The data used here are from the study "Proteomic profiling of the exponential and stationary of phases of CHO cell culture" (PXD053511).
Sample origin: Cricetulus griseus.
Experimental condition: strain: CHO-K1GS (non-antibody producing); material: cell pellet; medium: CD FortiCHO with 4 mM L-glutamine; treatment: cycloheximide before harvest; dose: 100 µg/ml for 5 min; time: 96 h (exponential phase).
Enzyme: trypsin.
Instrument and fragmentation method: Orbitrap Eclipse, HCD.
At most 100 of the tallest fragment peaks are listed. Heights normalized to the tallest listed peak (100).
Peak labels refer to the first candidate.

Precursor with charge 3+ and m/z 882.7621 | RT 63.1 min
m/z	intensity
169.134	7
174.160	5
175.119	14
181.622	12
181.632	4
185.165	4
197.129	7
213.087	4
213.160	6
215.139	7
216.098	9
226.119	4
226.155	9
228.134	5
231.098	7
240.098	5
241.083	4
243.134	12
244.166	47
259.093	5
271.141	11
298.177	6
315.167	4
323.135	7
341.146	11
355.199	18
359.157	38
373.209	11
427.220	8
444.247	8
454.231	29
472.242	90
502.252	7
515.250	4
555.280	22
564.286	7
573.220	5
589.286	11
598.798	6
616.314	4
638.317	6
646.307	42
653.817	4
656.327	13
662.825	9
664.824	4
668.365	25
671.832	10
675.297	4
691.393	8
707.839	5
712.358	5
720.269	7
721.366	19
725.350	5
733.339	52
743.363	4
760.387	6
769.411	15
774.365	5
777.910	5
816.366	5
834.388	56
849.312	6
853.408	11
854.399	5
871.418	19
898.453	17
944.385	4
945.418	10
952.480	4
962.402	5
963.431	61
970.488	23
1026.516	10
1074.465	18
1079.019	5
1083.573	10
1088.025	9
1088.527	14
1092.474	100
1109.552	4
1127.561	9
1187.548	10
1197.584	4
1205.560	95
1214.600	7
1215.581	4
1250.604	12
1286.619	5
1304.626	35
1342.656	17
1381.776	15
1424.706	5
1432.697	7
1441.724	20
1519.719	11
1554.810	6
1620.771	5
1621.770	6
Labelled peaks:
* 244.166 = y2 +PK
* 373.209 = y3 +E
* 502.252 = y4 +E
* 589.286 = y5 +S
* 646.307 = y6 +G
* 733.339 = y7 +S
* 834.388 = y8 +T
* 963.431 = y9 +E
* 1092.474 = y10 +E
* 1205.560 = y11 +I
* 1304.626 = y12 +V
* 1432.697 = y13 +Q
* 1519.719 = y14 +S
* 1620.771 = y15 +T
* 1088.025 = y20^2
* 359.157 = b3 +DDK
* 472.242 = b4 +I
* 668.365 = b6 +PV
* 769.411 = b7 +T
* 898.453 = b8 +E
* 1026.516 = b9 +Q
* 1127.561 = b10 +T
* 564.286 = b10^2
* 1214.600 = b11 +S
* 1342.656 = b12 +Q
* 671.832 = b12^2
* 1441.724 = b13 +V
* 721.366 = b13^2
* 1554.810 = b14 +I
* 777.910 = b14^2
* 226.155 = y2-H2O
* 355.199 = y3-H2O
* 945.418 = y9-H2O
* 1074.465 = y10-H2O
* 1187.548 = y11-H2O
* 1286.619 = y12-H2O
* 707.839 = y13-H2O^2
* 1079.019 = y20-H2O^2
* 341.146 = b3-H2O
* 454.231 = b4-H2O
* 1109.552 = b10-H2O
* 555.280 = b10-H2O^2
* 598.798 = b11-H2O^2
* 662.825 = b12-H2O^2
* 1424.706 = b13-NH3
* 712.358 = b13-H2O^2
* 444.247 = a4
* 169.134 = int PV-CO
* 185.165 = int VI-CO
* 197.129 = int PV
* 213.087 = int TE-H2O
* 213.160 = int VI
* 215.139 = int IE-CO
* 216.098 = int SQ
* 228.134 = int QV
* 231.098 = int TE
* 241.083 = int EE-H2O
* 243.134 = int IE
* 259.093 = int EE
* 298.177 = int PVT
* 315.167 = int SQV
* 427.220 = int PVTE
* 656.327 = int PVTEQT
* 1088.527 = y20^2 iso1
* 1621.770 = y15 iso1
Candidate sequences:
* DDKIPVTEQTSQVIEETSGSEEPK - 99%
PTMs: none | Elemental formula: C110H180N28O47 | Monoisotopic mass: 2645.2556 Da | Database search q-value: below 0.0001 | Species: Cricetulus griseus | Stretches of unproven order: D1-K3, P5-V6, P23-K24